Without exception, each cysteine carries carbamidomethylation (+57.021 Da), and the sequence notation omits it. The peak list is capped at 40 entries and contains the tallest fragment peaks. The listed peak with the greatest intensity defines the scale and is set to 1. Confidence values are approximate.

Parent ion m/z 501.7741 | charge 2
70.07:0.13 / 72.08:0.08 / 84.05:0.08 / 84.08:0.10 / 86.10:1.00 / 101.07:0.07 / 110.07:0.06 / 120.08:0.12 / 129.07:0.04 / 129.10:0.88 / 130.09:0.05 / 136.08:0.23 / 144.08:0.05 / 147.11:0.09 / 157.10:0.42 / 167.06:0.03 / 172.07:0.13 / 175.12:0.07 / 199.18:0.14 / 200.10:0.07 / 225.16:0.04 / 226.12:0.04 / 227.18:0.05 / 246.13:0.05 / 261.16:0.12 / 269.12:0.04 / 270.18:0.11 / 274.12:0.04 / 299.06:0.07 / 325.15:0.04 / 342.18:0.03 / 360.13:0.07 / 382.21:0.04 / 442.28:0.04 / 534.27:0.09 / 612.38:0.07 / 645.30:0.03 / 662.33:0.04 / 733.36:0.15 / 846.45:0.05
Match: [+43.0058]-IIAQCLNK
P(correct): 0.99
Error: +0.8 ppm
Backbone bonds with an ion: 6 of 7
Protein match: NADH dehydrogenase [ubiquinone] iron-sulfur protein 2, mitochondrial (NDUFS2, O75306)
Location: 343-350
Precursor neutral mass: 1001.534 Da
Identified fragments:
ion	m/z
imm(Q-NH3)	84.05
imm(K-NH3)	84.08
imm(L/I)	86.10
imm(Q)	101.07
a1	129.10
y1-NH3	130.09
y1	147.11
b1	157.10
AQ internal	200.10
CL-CO internal	246.13
y2	261.16
b2	270.18
CL internal	274.12
AQC internal	360.13
y4	534.27
y5-NH3	645.30
y5	662.33
y6	733.36
y7	846.45

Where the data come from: Organism: Homo sapiens. Protease for the digest: trypsin. Method used for fragmentation: HCD.